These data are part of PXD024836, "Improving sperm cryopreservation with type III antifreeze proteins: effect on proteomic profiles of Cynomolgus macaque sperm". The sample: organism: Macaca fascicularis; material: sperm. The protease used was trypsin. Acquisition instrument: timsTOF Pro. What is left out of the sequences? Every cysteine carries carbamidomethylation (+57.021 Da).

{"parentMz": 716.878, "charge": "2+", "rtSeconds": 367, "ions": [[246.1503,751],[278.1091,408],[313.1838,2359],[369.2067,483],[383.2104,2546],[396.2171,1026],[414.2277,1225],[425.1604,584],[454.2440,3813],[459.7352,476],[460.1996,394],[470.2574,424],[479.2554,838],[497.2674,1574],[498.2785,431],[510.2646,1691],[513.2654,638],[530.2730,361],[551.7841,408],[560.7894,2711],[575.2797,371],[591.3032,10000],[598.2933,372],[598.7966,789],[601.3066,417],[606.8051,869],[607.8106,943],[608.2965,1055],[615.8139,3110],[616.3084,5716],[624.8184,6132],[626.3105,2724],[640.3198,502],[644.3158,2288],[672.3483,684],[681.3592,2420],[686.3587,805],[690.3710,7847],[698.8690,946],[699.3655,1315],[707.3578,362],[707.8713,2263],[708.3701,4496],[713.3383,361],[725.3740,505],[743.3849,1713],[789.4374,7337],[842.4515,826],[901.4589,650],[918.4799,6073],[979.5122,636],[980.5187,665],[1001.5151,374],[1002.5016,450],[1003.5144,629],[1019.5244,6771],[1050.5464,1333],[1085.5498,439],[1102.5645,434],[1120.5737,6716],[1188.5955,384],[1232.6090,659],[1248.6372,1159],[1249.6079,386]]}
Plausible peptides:
#1 ALQTTEVVHAHAR (high, 99%)
Modifications: none | Calculated monoisotopic mass: 1431.7583 Da | Share of listed intensity explained: 86% | Backbone bonds with an ion: 11 of 12
Labelled peaks:
246.1503: y2
313.1838: b3
383.2104: y3
396.2171: b4-H2O
414.2277: b4
454.2440: y4
460.1996: internal QTTE
497.2674: b5-H2O
510.2646: y9^2
551.7841: y10-H2O^2
560.7894: y10^2
591.3032: y5
615.8139: y11-H2O^2
616.3084: y11-NH3^2
624.8184: y11^2
626.3105: b6-H2O
644.3158: b6
672.3483: y12-H2O^2
681.3592: y12^2
690.3710: y6
707.8713: precursor-H2O^2
708.3701: precursor-NH3^2
725.3740: b7-H2O
743.3849: b7
789.4374: y7
842.4515: b8
901.4589: y8-NH3
918.4799: y8
979.5122: b9
980.5187: b9 isotope
1001.5151: y9-H2O
1002.5016: y9-NH3
1019.5244: y9
1050.5464: b10
1102.5645: y10-H2O
1120.5737: y10
1248.6372: y11